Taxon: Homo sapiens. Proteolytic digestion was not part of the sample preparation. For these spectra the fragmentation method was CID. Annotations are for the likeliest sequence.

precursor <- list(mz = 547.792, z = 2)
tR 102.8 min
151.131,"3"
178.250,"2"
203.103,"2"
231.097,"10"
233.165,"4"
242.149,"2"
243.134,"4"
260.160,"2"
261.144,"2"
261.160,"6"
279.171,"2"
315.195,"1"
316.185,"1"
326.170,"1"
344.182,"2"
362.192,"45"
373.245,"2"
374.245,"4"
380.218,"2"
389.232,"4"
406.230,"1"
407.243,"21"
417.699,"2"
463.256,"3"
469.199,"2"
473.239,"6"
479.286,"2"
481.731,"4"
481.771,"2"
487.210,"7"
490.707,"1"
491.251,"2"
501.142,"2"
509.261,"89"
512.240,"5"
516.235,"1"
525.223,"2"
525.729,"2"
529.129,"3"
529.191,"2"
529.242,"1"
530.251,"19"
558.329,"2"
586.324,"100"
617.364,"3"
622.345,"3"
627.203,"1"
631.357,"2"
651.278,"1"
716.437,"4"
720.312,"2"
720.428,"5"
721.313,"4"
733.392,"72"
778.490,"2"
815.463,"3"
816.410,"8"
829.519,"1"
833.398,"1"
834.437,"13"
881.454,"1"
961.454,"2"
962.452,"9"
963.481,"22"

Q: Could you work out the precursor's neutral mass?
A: 1093.569 Da, calculated as (m/z − 1.00728) × 2.

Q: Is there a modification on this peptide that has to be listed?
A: The answer is no.

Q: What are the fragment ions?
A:
y2	261.144
y3	362.192
y4	509.261
y5	622.345
b2	261.160
b4	473.239
b5	586.324
b6	733.392
b7	834.437
b8	963.481
y2-H2O	243.134
y3-H2O	344.182
y4-H2O	491.251
y7-H2O	816.410
a2	233.165
a5	558.329
internal TE-CO	203.103
internal TE	231.097
internal LPD	326.170

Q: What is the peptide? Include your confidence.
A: FLPDIFTEL
Chance of being right: 99%